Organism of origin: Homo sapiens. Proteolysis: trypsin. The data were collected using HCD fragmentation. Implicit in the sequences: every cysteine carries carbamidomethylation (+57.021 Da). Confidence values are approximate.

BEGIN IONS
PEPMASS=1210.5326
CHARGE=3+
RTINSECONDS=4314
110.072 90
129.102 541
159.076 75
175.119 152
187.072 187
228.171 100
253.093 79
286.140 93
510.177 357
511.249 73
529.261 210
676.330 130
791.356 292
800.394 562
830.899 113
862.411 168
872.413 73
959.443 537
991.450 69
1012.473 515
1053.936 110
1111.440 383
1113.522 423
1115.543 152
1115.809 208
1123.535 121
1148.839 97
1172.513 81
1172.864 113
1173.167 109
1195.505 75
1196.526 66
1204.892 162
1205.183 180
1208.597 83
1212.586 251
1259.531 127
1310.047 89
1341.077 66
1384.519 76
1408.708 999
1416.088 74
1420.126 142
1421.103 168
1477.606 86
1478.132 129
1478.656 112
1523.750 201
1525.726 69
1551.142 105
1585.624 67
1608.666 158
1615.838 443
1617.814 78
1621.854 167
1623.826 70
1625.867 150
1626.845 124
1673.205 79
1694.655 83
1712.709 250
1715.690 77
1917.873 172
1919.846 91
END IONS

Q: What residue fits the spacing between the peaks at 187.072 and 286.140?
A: The distance between the peaks is 99.068, which fits the residue mass of valine (V), 99.068.

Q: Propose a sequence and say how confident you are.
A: {"DAVKDFDCCCLSLQPCHDPVVTPDGYLYER": 0.99}

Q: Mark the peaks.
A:
  175.119 y_1
  800.394 y_6
  1012.473 y_8
  1113.522 y_9
  1212.586 y_10
  1408.708 y_12
  1523.750 y_13
  830.899 y_14^2+
  1917.873 y_16
  959.443 y_16^2+
  1123.535 y_19^2+
  1420.126 y_23^2+
  1608.666 y_26^2+
  187.072 b_2
  286.140 b_3
  529.261 b_5
  676.330 b_6
  791.356 b_7
  1384.519 b_11
  1712.709 b_14
  1053.936 b_17^2+
  511.249 b_5-H2O
  159.076 a_2
  228.171 int VK
  253.093 int HD
  510.177 int PCHD
  110.072 imm H

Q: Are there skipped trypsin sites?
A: 1, located after K4.

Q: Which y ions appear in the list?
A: y1, y6, y8, y9, y10, y12, y13, y14, y16, y19, y23 and y26.

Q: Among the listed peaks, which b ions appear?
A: b2, b3, b5, b6, b7, b11, b14 and b17.

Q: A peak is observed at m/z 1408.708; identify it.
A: The peak at m/z 1408.708 is y_12: the last 12 residues (PVVTPDGYLYER), charge 1+.